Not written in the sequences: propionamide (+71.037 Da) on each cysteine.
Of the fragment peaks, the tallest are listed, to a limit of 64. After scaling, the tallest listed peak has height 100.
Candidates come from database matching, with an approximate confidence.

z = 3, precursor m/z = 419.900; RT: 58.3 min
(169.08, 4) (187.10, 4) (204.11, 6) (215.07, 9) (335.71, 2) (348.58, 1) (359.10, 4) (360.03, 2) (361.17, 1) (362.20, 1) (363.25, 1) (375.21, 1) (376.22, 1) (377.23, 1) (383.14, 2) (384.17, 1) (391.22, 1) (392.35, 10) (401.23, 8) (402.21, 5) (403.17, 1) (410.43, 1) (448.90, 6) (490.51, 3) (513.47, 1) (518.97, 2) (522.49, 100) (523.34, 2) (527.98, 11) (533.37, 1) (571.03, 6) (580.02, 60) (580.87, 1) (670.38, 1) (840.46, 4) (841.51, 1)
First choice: VDFLLHLTDGK 99%
PTMs: none
Share of listed intensity explained: 78%
Bonds covered: 6 of 10
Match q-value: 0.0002
Measured neutral mass: 1256.678 Da
Residues the ladder does not order: H6-D9, G10-K11
Peak labels: y2 204.11; b2 215.07; y6^2+ 335.71; y7^2+ 392.35; y8^2+ 448.90; b9-H2O^2+ 518.97; y9^2+ 522.49; b9^2+ 527.98; y10-H2O^2+ 571.03; y10^2+ 580.02

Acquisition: Metaproteomics of a methanogenic limonene-degrading enrichment culture containing Methanosaeta and the Omnitrophica (OP3) epibiont Candidatus Velamenicoccus archaeovorus, to study its predatory metabolism. Two replicate cultures were split by differential centrifugation into three cell fractions (10kS cells, 100S aggregates, 100S cells), each separated by SDS-PAGE into 10 gel slices. Conditions of this sample: run type: fraction series; organism: Methanosaeta and Candidatus Velamenicoccus archaeovorus (enrichment culture); material: cells; medium: methanogenic medium with limonene as carbon source; extract: 10 000 S pellet (10kS cells); fraction: gel slice 02. The proteins had been digested by trypsin. Acquisition: CID on LTQ Orbitrap Velos. Fragment m/z values are accurate only to about 0.5.